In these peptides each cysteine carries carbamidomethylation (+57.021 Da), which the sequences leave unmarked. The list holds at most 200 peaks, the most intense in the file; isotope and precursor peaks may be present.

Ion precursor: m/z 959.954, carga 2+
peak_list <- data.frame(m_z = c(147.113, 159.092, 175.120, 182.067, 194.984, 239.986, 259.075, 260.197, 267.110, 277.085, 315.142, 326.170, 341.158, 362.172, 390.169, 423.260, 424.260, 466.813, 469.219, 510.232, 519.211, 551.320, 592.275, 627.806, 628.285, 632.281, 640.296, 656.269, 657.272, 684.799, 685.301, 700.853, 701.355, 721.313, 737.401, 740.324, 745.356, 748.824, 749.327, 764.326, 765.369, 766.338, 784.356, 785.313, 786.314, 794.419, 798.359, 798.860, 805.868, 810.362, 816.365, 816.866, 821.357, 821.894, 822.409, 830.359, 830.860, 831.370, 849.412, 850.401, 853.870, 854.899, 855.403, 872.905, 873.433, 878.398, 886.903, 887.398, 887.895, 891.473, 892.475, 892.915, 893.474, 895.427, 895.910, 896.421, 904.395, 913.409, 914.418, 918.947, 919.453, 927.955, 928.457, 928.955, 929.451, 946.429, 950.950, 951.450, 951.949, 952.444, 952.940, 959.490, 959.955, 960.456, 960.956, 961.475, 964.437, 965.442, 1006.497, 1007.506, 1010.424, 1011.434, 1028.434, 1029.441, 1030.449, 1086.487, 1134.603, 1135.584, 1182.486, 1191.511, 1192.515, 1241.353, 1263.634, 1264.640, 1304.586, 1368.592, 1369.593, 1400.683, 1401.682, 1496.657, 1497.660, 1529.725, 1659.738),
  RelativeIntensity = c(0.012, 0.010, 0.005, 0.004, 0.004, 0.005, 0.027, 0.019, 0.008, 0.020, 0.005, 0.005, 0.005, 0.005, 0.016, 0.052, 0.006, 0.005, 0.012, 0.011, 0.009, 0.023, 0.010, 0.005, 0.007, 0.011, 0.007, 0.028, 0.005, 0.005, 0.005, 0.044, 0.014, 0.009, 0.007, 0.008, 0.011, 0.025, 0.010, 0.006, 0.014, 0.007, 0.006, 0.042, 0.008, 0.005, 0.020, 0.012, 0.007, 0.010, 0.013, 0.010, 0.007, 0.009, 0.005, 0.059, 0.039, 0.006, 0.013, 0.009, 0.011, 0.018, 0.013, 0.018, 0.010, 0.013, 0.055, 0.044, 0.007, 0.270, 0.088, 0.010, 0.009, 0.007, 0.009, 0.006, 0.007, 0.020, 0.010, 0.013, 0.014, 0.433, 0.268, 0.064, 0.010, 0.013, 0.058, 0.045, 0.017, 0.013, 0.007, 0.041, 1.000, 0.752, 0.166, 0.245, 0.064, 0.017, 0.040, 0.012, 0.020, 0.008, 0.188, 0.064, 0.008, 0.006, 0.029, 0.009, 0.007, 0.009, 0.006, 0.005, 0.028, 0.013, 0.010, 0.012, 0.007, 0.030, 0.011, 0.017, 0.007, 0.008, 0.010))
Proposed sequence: (+42.01)-SM(+15.99)LEHEKDPGWQYLK
Match confidence: very high
PTMs: acetylation on the N-terminus and oxidation on M2
Formula: C86H127N21O27S
Monoisotopic mass: 1917.8931 Da
Share of listed intensity explained: 87%
Bond coverage: 14 of 14
Protein: Unc-54 (WBGene00117763, A0A2A6B7G8)
Species: Pristionchus pacificus
Measured neutral mass: 1917.893 Da
Stretches of unproven order: none
Ion assignments: precursor 2+ = 959.955 | precursor 2+ iso1 = 960.456 | precursor-CH4SO 2+ = 927.955 | y7 = 891.473 | precursor-CH4SO 2+ iso1 = 928.457 | b8 = 1028.434 | precursor 2+ iso2 = 960.956 | y7 iso1 = 892.475 | b8-CH4SO = 964.437 | precursor-CH4SO 2+ iso2 = 928.955 | b8 iso1 = 1029.441 | b13 2+ = 830.359 | precursor-H2O 2+ = 950.950 | b14 2+ = 886.903 | y3 = 423.260 | precursor-H2O 2+ iso1 = 951.450 | b14 2+ iso1 = 887.398 | y11 2+ = 700.853 | b6 = 785.313 | y8 = 1006.497 | b13 2+ iso1 = 830.860 | y11 = 1400.683 | y9 = 1134.603 | y10 = 1263.634 | b5 = 656.269 | b2-H2O = 259.075 | b12 2+ = 748.824 | y4 = 551.320 | b2 = 277.085 | b8-H2O = 1010.424 | b7 = 913.409 | y2 = 260.197 | b12 = 1496.657 | b8-CH4SO iso1 = 965.442 | precursor-H2O 2+ iso2 = 951.949 | b3 = 390.169 | y11 2+ iso1 = 701.355 | y12 2+ = 765.369 | b7-CH4SO = 849.412 | precursor-H2O 2+ iso3 = 952.444 | y10 iso1 = 1264.640 | b14-NH3 2+ = 878.398 | b11 = 1368.592 | y8 iso1 = 1007.506 | internal PGWQ = 469.219 | y1 = 147.113 | y11 iso1 = 1401.682 | internal PGWQY = 632.281 | internal HEKD = 510.232 | precursor-CH4SO 2+ iso3 = 929.451 | b11-CH4SO = 1304.586 | b12 2+ iso1 = 749.327 | b7 iso1 = 914.418 | imm W = 159.092 | b5-CH4SO = 592.275 | y7 iso2 = 893.474 | b6-CH4SO = 721.313 | b4 = 519.211 | internal EH = 267.110 | b6 iso1 = 786.314 | y12 = 1529.725 | b8-H2O iso1 = 1011.434 | b12-NH3 2+ = 740.324 | b8 iso2 = 1030.449 | b12 iso1 = 1497.660 | b14 2+ iso2 = 887.895 | y5 = 737.401 | y14 2+ = 895.427 | b11 iso1 = 1369.593 | b13-H2O 2+ = 821.357 | y3 iso1 = 424.260 | b11 2+ iso1 = 685.301 | a3 = 362.172 | y6 = 794.419 | b11 2+ = 684.799 | b5 iso1 = 657.272 | internal PGW = 341.158 | b3-CH4SO = 326.170

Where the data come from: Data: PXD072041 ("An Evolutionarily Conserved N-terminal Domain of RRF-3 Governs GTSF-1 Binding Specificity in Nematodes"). Species listed for the study: Caenorhabditis briggsae and Pristionchus pacificus. Recorded for this sample: material: whole animals (gravid adults); genotype: wild type; treatment: IgG control (rabbit IgG); time: adult; extract: immunoprecipitation. Peptides were generated by digestion with trypsin. Tandem mass spectra were obtained on Q Exactive Plus by means of HCD fragmentation.